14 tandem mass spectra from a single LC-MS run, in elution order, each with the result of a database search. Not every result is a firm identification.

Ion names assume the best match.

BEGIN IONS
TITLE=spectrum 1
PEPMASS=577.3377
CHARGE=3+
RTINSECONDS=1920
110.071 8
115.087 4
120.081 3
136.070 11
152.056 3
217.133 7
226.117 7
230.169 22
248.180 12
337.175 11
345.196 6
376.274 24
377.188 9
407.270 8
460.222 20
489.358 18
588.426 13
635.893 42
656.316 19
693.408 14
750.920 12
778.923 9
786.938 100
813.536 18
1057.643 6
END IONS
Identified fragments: y1+ +K(+229.16) (376.274), y2+ +I (489.358), y3+ +V (588.426), y5+ +PQ (813.536), y5++ (407.270), y9++ (635.893), y10++ +D (693.408), b1+ +(+229.16)-D (345.196), b2+ +D (460.222), b4++ +GR (337.175), b4-NH3+ (656.316), b5-NH3++ (377.188), internal PQ (226.117), immonium F (120.081), tag ion (230.169)
Interpretation: (+229.16)-DDGRPFPQVIK(+229.16)
Chance of being right: 99%
Lower-ranked matches: none in contention
Modified residues: a TMT 6/10/11-plex tag on the N-terminus and a TMT 6/10/11-plex tag on K11
Mass error: -0.9 ppm
Measured neutral mass: 1728.991 Da

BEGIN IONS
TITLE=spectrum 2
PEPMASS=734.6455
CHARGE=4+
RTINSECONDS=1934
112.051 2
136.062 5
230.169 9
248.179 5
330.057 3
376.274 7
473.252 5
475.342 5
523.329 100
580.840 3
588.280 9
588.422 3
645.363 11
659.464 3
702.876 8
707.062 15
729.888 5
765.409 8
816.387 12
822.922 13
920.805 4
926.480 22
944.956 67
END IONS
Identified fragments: y1+ +K(+229.16) (376.274), y2+ +V (475.342), y3+ +L (588.422), y4+ +A (659.464), y7++ +TRE (523.329), y8++ +D (580.840), y9++ +E (645.363), y10++ +D (702.876), b2+ +(+229.16)-QD (473.252), b3+ +D (588.280), b5+ +ID (816.387), b9++ (765.409), b10++ +D (822.922), b12++ +ED (944.956), p-NH3++++ (729.888), tag ion (230.169)
Interpretation: (+229.16)-QDDIDLQK(+229.16)DDEDTREALVK(+229.16) with an M+2 precursor
Chance of being right: 99%
Lower-ranked matches: none in contention
Modified residues: a TMT 6/10/11-plex tag on the N-terminus, a TMT 6/10/11-plex tag on K8 and a TMT 6/10/11-plex tag on K19
Measured neutral mass: 2934.553 Da (M+2 peak)

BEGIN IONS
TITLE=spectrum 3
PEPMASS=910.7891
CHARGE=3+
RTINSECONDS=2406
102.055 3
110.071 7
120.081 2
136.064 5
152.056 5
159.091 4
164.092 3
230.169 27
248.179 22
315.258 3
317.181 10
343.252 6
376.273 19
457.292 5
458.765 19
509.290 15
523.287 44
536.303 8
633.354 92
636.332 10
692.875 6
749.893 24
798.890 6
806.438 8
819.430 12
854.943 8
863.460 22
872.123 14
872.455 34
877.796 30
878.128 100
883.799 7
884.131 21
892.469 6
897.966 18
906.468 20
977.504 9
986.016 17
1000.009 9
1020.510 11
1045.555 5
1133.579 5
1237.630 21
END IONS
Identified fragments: y1+ +K(+229.16) (376.273), y2+ +C(+57.02) (536.303), y3+ +P (633.354), y3++ (317.181), y4+ +W (819.430), y5+ +S (906.468), y6+ +N (1020.510), y7+ +L (1133.579), b1+ +(+229.16)-L (343.252), b2+ +N (457.292), b11++ (798.890), b6-H3PO4++ (458.765), b7-H3PO4+ (1045.555), b7-H3PO4++ (523.287), b9-H3PO4++ (636.332), b10-H3PO4++ (692.875), b11-H3PO4++ (749.893), b12-H3PO4++ (806.438), b13-H3PO4++ (863.460), b15-H3PO4++ (1000.009), a1+ (315.258), p-H3PO4+++ (877.796), immonium E (102.055), immonium H (110.071), immonium W (159.091), tag ion (230.169), p-H3PO4+++ 13C (878.128)
Interpretation: (+229.16)-LNHRPS(+79.97)EPELNLNSWPC(+57.02)K(+229.16) with an M+1 precursor
Chance of being right: 99%
Lower-ranked matches: none in contention
Modified residues: a TMT 6/10/11-plex tag on the N-terminus, phosphorylation on S6, carbamidomethylation on C17 and a TMT 6/10/11-plex tag on K18
Measured neutral mass: 2729.345 Da (M+1 peak)

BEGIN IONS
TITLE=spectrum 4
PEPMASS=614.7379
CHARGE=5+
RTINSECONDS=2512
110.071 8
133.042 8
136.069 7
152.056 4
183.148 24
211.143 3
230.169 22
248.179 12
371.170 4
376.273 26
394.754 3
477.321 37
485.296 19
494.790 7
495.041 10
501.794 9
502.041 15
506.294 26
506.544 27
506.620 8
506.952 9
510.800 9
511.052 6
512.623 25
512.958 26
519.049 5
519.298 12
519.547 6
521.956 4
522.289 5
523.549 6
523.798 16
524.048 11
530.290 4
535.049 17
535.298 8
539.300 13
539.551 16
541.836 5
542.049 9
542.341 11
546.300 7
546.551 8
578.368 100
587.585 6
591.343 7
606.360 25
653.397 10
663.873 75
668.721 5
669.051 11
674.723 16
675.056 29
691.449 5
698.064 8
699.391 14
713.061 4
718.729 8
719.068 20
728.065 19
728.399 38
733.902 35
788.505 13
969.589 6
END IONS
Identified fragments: y1+ +K(+229.16) (376.273), y2+ +T (477.321), y3+ +T (578.368), y4+ +I (691.449), y5+ +P (788.505), y5++ (394.754), y7++ +K(+229.16)C(+57.02) (653.397), b6+ (969.589), b6++ (485.296), b7++ +I (541.836), b8++ +E (606.360), b9++ +D (663.873), b10++ +A (699.391), b11-H3PO4++ (733.902), internal C(+57.02)PI (371.170), immonium C(cam) (133.042), tag ion (230.169), b7++ 13C (542.341)
Interpretation: (+229.16)-LREVIEIEDAS(+79.97)PTK(+229.16)C(+57.02)PITTK(+229.16) with an M+2 precursor
Chance of being right: 98%
Lower-ranked matches: none in contention
Modified residues: a TMT 6/10/11-plex tag on the N-terminus, phosphorylation on S11, a TMT 6/10/11-plex tag on K14, carbamidomethylation on C15 and a TMT 6/10/11-plex tag on K20
Measured neutral mass: 3068.653 Da (M+2 peak)

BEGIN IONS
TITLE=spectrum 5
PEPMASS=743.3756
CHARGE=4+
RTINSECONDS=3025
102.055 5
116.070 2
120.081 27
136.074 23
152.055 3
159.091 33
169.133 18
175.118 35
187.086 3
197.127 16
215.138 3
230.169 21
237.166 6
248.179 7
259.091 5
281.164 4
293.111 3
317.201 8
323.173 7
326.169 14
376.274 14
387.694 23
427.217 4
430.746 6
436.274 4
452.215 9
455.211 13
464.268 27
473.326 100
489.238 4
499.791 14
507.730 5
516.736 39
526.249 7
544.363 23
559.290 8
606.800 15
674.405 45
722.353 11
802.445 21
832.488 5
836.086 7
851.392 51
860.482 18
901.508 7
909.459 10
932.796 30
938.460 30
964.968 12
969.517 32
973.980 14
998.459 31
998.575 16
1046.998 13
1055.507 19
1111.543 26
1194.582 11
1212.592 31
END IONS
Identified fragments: y1+ +R (175.118), y4+ +AQD (489.238), y5++ +R (323.173), y6++ +E (387.694), y7++ +E (452.215), y8++ +E (516.736), y13++ (909.459), y14++ +E (973.980), y15++ +Y (1055.507), y18+++ +PLW (836.086), b1+ +(+229.16)-S (317.201), b2+ +F (464.268), b4+ +PL (674.405), b5+ +W (860.482), b12++ (969.517), y8-H2O++ (507.730), y14-H2O++ (964.968), y15-NH3++ (1046.998), a2+ (436.274), a5+ (832.488), internal EE (259.091), internal YE (293.111), immonium E (102.055), immonium F (120.081), immonium Y (136.074), immonium W (159.091), tag ion (230.169)
Interpretation: (+229.16)-SFPLWYEEALK(+229.16)DEEERAQDR with an M+1 precursor
Chance of being right: 99%
Lower-ranked matches: none in contention
Modified residues: a TMT 6/10/11-plex tag on the N-terminus and a TMT 6/10/11-plex tag on K11
Measured neutral mass: 2969.473 Da (M+1 peak)

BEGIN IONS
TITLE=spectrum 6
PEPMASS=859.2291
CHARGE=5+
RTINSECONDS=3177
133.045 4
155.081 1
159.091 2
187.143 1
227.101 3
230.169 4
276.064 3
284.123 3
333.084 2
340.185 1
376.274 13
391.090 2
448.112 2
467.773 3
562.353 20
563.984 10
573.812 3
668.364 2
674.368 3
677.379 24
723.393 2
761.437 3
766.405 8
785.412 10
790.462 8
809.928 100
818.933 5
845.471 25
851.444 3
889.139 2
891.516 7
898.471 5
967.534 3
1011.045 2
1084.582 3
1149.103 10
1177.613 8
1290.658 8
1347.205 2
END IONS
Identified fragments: y1+ +K(+229.16) (376.274), y2+ +W (562.353), y3+ +D (677.379), y4+ +I (790.462), y5+ +T (891.516), b4++ (467.773), b6++ +PD (573.812), b9++ +K(+229.16)AD (845.471), b9+++ (563.984), b11++ +PF (967.534), b12++ +S (1011.045), b12+++ (674.368), b13++ +F (1084.582), b13+++ (723.393), b14++ +E (1149.103), b14+++ (766.405), b15++ +G (1177.613), b15+++ (785.412), b17++ +PE (1290.658), b18++ +I (1347.205), b18+++ (898.471), internal GP (155.081), internal EP (227.101), internal DC(+57.02) (276.064), internal ADP (284.123), internal C(+57.02)DG (333.084), internal PEI (340.185), internal DC(+57.02)D (391.090), internal DC(+57.02)DG (448.112), immonium W (159.091), tag ion (230.169)
Interpretation: (+229.16)-MK(+229.16)SEPDK(+229.16)ADPFSFEGPEIVDC(+57.02)DGC(+57.02)TIDWK(+229.16) with an M+2 precursor
Chance of being right: 99%
Lower-ranked matches: none in contention
Modified residues: a TMT 6/10/11-plex tag on the N-terminus, a TMT 6/10/11-plex tag on K2, a TMT 6/10/11-plex tag on K7, carbamidomethylation on C21, carbamidomethylation on C24 and a TMT 6/10/11-plex tag on K29
Measured neutral mass: 4291.109 Da (M+2 peak)

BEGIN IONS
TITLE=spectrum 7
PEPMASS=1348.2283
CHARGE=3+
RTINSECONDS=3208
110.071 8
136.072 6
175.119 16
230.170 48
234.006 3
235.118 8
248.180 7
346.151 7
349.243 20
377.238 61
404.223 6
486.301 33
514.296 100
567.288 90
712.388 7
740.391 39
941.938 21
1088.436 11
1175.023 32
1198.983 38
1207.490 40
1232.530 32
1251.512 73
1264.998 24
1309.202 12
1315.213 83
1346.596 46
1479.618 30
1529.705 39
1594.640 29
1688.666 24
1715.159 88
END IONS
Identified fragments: y1+ +R (175.119), y4+ +GTA (404.223), y5+ +Y (567.288), y10+ (1088.436), y11+ +Y (1251.512), y13+ +LD (1479.618), y14+ +D (1594.640), b1+ +(+229.16)-F (377.238), b2+ +H (514.296), b4+ +PE (740.391), b11+ (1529.705), y21-H3PO4++ (1207.490), y22-H3PO4++ (1264.998), b14-H3PO4++ (941.938), b18-H3PO4++ (1175.023), b19-H3PO4++ (1232.530), b21-H3PO4++ (1346.596), a1+ (349.243), a2+ (486.301), internal HP (235.118), immonium H (110.071), tag ion (230.170)
Interpretation: (+229.16)-FHPEPYGLEDDQRS(+79.97)MGYDDLDYGMMSDYGTAR with an M+2 precursor
Chance of being right: 90%
Lower-ranked matches: none in contention
Modified residues: a TMT 6/10/11-plex tag on the N-terminus and phosphorylation on S14
Measured neutral mass: 4041.663 Da (M+2 peak)

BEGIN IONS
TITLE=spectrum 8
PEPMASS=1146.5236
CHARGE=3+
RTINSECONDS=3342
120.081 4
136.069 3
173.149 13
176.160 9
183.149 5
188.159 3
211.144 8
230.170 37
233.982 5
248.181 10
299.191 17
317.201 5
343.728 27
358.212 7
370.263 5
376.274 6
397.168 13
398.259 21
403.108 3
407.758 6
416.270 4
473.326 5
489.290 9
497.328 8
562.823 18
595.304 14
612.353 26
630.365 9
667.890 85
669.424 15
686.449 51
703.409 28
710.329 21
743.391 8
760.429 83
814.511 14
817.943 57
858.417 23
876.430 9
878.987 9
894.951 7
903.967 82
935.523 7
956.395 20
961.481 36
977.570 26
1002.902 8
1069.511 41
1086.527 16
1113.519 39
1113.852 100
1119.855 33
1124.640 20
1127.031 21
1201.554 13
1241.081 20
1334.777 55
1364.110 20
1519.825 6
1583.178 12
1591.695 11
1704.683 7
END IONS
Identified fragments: y4+ (686.449), y4++ (343.728), y5+ +Q (814.511), y5++ (407.758), y6+ +Y (977.570), y6++ (489.290), y7+ +F (1124.640), y7++ (562.823), y9+ +PL (1334.777), y9++ (667.890), y10++ +A (703.409), y11++ +N (760.429), y12++ +D (817.943), y14++ +GD (903.967), y15++ +D (961.481), y17++ +TD (1069.511), y18++ +D (1127.031), y20++ +LD (1241.081), y22++ +MD (1364.110), b1+ +(+229.16)-S(+79.97) (397.168), b3+ +VV (595.304), b4+ +D (710.329), b6+ +MD (956.395), y4-NH3+ (669.424), b2-H3PO4+ (398.259), b3-H3PO4+ (497.328), b4-H3PO4+ (612.353), b5-H3PO4+ (743.391), b6-H3PO4+ (858.417), b8-H3PO4+ (1086.527), b9-H3PO4+ (1201.554), internal PL-CO (183.149), internal PL (211.144), internal PLF (358.212), internal DDGD (403.108), immonium F (120.081), tag ion (230.170)
Interpretation: (+229.16)-S(+79.97)VVDMDLDDTDDGDDNAPLFYQPGK(+229.16)R with an M+1 precursor
Chance of being right: 99%
Lower-ranked matches: none in contention
Modified residues: a TMT 6/10/11-plex tag on the N-terminus, phosphorylation on S1 and a TMT 6/10/11-plex tag on K25
Measured neutral mass: 3436.549 Da (M+1 peak)

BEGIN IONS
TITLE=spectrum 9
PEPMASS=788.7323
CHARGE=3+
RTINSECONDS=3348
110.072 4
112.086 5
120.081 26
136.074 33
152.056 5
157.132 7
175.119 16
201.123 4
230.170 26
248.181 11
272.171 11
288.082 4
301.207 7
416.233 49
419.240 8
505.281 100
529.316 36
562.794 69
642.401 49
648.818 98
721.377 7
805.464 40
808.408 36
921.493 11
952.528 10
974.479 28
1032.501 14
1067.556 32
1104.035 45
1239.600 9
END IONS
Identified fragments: y1+ +R (175.119), y2+ +P (272.171), y3+ +F (419.240), y8++ (505.281), y9++ +D (562.794), y11++ +GD (648.818), y16++ (974.479), b1+ +(+229.16)-A (301.207), b2+ +D (416.233), b3+ +I (529.316), b4+ +L (642.401), b5+ +Y (805.464), b6+ +F (952.528), b7+ +D (1067.556), b9+ +GD (1239.600), y5-NH3+ (721.377), y6-NH3+ (808.408), y7-NH3+ (921.493), internal IS (201.123), internal DGD (288.082), immonium R-NH3 (112.086), immonium F (120.081), immonium Y (136.074), tag ion (230.170)
Interpretation: (+229.16)-ADILYFDGDDAISYRFPR with an M+1 precursor
Chance of being right: 99%
Lower-ranked matches: none in contention
Modified residues: a TMT 6/10/11-plex tag on the N-terminus
Measured neutral mass: 2363.175 Da (M+1 peak)

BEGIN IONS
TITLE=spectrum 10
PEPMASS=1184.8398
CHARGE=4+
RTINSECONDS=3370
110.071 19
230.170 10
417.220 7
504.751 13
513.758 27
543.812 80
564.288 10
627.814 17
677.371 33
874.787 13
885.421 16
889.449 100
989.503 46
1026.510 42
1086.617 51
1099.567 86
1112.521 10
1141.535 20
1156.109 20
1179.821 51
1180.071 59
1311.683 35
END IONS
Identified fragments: y3+ +QNR (417.220), y4+ +F (564.288), y5+ +L (677.371), y7+ +PD (889.449), y8+ +H (1026.510), y8++ (513.758), y9+ +D (1141.535), y10++ +L (627.814), y15++ (885.421), b6+ (1086.617), b6++ (543.812), b16++ (1099.567), b17++ +L (1156.109), b20++ +PVD (1311.683), b20+++ (874.787), y8-H2O++ (504.751), p-NH3++++ (1180.071), immonium H (110.071), tag ion (230.170)
Interpretation: (+229.16)-TGEK(+229.16)PN(+0.98)GSVEPERELDLPVDLDDISEADLDHPDLFQNR with an M+2 precursor
Chance of being right: 90%
Lower-ranked matches: none in contention
Modified residues: a TMT 6/10/11-plex tag on the N-terminus, a TMT 6/10/11-plex tag on K4 and deamidation on N6
Measured neutral mass: 4735.330 Da (M+2 peak)

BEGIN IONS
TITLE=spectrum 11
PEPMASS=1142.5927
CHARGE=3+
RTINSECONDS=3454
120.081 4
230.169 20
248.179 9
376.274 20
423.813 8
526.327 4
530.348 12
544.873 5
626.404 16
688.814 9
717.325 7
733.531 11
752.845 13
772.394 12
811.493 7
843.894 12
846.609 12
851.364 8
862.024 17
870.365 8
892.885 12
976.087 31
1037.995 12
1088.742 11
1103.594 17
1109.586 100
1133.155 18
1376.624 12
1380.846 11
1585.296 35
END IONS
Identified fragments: y1+ +K(+229.16) (376.274), y2+ +K(+229.16) (733.531), y3+ +L (846.609), y3++ (423.813), y5+ +LE (1088.742), y5++ (544.873), y6++ +Y (626.404), y7+ +E (1380.846), y9++ +LQ (811.493), y10++ +T (862.024), y16++ (1133.155), b5+ (870.365), b14++ (851.364), b3-H3PO4+ (526.327), b5-H3PO4+ (772.394), b11-H3PO4+ (1376.624), b11-H3PO4++ (688.814), b12-H3PO4++ (717.325), b13-H3PO4++ (752.845), b15-H2O++ (892.885), b18-H3PO4++ (1037.995), tag ion (230.169)
Interpretation: (+229.16)-ARS(+79.97)MDSSDLSDGAVTLQEYLELK(+229.16)K(+229.16) with an M+2 precursor
Chance of being right: 95%
Lower-ranked matches: none in contention
Modified residues: a TMT 6/10/11-plex tag on the N-terminus, phosphorylation on S3, a TMT 6/10/11-plex tag on K23 and a TMT 6/10/11-plex tag on K24
Measured neutral mass: 3424.756 Da (M+2 peak)

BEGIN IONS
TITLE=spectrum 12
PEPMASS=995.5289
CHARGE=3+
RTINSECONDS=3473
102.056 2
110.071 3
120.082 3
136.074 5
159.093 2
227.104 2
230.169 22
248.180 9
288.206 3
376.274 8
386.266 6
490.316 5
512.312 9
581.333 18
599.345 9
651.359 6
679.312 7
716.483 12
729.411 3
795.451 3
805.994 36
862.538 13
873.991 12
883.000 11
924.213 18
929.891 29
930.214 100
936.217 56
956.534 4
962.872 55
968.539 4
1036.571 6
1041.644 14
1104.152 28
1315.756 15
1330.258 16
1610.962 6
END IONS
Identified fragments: y1+ +K(+229.16) (376.274), y2+ +N (490.316), y4+ +IL (716.483), y7+ +LPD (1041.644), y10++ +PK(+229.16)D (805.994), y11++ +I (862.538), y16++ (1104.152), b1+ +(+229.16)-R (386.266), b3-H3PO4+ (512.312), b4-H3PO4+ (679.312), tag ion (230.169)
Interpretation: (+229.16)-RGS(+79.97)S(+79.97)PGSLEIPK(+229.16)DLPDILNK(+229.16) with an M+1 precursor
Chance of being right: 50%
Lower-ranked matches: (+229.16)-RGSS(+79.97)PGS(+79.97)LEIPK(+229.16)DLPDILNK(+229.16) with an M+1 precursor (confidence 25%); (+229.16)-RGS(+79.97)SPGS(+79.97)LEIPK(+229.16)DLPDILNK(+229.16) with an M+1 precursor (confidence 10%)
These differ only in where the modification sits.
Measured neutral mass: 2983.565 Da (M+1 peak)

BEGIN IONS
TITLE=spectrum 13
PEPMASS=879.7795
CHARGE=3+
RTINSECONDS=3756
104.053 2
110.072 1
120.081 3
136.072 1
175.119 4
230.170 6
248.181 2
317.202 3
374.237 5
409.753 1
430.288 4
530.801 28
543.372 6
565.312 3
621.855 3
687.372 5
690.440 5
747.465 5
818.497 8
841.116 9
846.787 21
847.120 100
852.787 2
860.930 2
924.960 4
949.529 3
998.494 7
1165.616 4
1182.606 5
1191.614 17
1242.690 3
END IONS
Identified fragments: y1+ +R (175.119), y5++ (374.237), y8++ +PSE (530.801), b1+ +(+229.16)-S (317.202), b2+ +L (430.288), b3+ +L (543.372), b4+ +F (690.440), b5+ +G (747.465), b6+ +A (818.497), b7+ +M (949.529), b9+ +SE (1165.616), y9-H3PO4++ (565.312), y10-H3PO4+ (1242.690), y10-H3PO4++ (621.855), y11-H3PO4++ (687.372), y14-H3PO4++ (860.930), y16-H3PO4++ (924.960), y17-H3PO4++ (998.494), p-H3PO4+++ (846.787), immonium M (104.053), immonium F (120.081), tag ion (230.170), p-H3PO4+++ 13C (847.120)
Interpretation: (+229.16)-SLLFGAMSEMIS(+79.97)PSEK(+229.16)GSAR with an M+1 precursor
Chance of being right: 95%
Lower-ranked matches: none in contention
Modified residues: a TMT 6/10/11-plex tag on the N-terminus, phosphorylation on S12 and a TMT 6/10/11-plex tag on K16
Measured neutral mass: 2636.317 Da (M+1 peak)

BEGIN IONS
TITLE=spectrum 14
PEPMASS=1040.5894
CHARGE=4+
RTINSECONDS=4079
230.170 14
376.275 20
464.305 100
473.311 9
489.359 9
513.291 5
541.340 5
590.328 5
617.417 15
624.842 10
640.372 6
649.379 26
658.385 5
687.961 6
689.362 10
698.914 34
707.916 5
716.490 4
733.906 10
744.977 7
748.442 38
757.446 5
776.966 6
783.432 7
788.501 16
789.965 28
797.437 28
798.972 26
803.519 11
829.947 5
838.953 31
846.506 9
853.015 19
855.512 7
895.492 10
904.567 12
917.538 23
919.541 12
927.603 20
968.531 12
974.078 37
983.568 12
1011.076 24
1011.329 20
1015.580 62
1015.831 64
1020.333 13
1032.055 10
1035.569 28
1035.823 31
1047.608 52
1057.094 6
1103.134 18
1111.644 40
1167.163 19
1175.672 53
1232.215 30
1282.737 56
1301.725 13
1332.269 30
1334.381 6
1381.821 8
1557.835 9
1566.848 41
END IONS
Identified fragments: y1+ +K(+229.16) (376.275), y2+ +I (489.359), y3+ +Q (617.417), y4+ +V (716.490), y5+ +S (803.519), y6+ +T (904.567), y8++ +K(+229.16)L (687.961), y9++ +N (744.977), y10++ +S (788.501), y11++ +E (853.015), y12++ +E (917.538), y13++ +L (974.078), y14++ +F (1047.608), y15++ +Q (1111.644), y16++ +Q (1175.672), y17++ +L (1232.215), y18++ +T (1282.737), y19++ +V (1332.269), b5++ (513.291), b7++ +PG (590.328), b11++ (797.437), b14++ +TLQ (968.531), y15-NH3++ (1103.134), y16-NH3++ (1167.163), b5-H3PO4+ (927.603), b5-H3PO4++ (464.305), b7-H3PO4++ (541.340), b8-H2O++ (624.842), b9-H3PO4++ (649.379), b9-H2O++ (689.362), b10-H3PO4++ (698.914), b11-H3PO4++ (748.442), b12-H3PO4++ (798.972), b12-H2O++ (838.953), b13-H3PO4++ (855.512), b13-H2O++ (895.492), b14-H3PO4++ (919.541), b15-H3PO4++ (983.568), p-NH3++++ (1035.823), tag ion (230.170)
Interpretation: (+229.16)-IK(+229.16)TGS(+79.97)PGSEVVTLQQFLEESNK(+229.16)LTSVQIK(+229.16) with an M+2 precursor
Chance of being right: 90%
Lower-ranked matches: (+229.16)-IK(+229.16)T(+79.97)GSPGSEVVTLQQFLEESNK(+229.16)LTSVQIK(+229.16) with an M+2 precursor (confidence 10%)
These differ only in where the modification sits.
Modified residues: a TMT 6/10/11-plex tag on the N-terminus, a TMT 6/10/11-plex tag on K2, phosphorylation on S5, a TMT 6/10/11-plex tag on K22 and a TMT 6/10/11-plex tag on K29
Measured neutral mass: 4158.328 Da (M+2 peak)

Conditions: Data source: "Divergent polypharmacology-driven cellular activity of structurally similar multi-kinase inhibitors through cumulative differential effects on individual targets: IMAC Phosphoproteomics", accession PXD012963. Taxon: Homo sapiens. enzyme=trypsin. Instrument | Q Exactive.